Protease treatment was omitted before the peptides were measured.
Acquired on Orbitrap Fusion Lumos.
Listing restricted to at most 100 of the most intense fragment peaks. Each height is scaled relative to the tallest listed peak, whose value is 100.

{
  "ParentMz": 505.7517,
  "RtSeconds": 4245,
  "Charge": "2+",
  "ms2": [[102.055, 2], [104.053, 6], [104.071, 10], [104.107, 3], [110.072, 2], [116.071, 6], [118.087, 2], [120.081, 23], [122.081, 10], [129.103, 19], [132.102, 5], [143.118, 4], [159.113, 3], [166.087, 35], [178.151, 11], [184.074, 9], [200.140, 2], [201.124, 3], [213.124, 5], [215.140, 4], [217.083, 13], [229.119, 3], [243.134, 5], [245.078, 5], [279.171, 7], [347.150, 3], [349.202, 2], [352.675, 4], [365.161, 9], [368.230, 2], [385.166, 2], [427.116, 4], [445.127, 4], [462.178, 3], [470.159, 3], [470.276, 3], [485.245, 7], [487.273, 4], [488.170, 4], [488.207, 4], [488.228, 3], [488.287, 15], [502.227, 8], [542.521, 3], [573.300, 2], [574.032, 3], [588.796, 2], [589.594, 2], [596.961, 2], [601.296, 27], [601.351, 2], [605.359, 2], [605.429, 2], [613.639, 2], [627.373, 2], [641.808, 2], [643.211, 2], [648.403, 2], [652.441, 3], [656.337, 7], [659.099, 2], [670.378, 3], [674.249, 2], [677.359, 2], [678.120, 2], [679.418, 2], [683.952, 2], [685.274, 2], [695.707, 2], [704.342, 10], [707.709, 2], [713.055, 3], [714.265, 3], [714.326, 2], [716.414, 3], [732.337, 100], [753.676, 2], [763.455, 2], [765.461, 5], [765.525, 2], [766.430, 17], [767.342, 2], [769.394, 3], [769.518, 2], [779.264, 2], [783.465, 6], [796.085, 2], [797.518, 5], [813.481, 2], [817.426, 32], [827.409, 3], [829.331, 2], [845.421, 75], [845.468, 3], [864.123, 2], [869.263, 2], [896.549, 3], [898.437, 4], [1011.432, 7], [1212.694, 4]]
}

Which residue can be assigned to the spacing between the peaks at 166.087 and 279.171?
The separation is 113.084, consistent with leucine or isoleucine (L/I) at residue mass 113.084.

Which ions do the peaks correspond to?
y1 +F 166.09, y2 +I 279.17, y6 766.43, b2 +DE 245.08, b4 +TR 502.23, b5 +V 601.30, b6 +M 732.34, b7 +I 845.42, b6-H2O 714.33, b7-H2O 827.41, a2 217.08, a5 573.30, a6 704.34, a7 817.43, Imm-E 102.06, Imm-M 104.05, Imm-F 120.08

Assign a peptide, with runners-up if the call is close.
DETRVMIF [98%]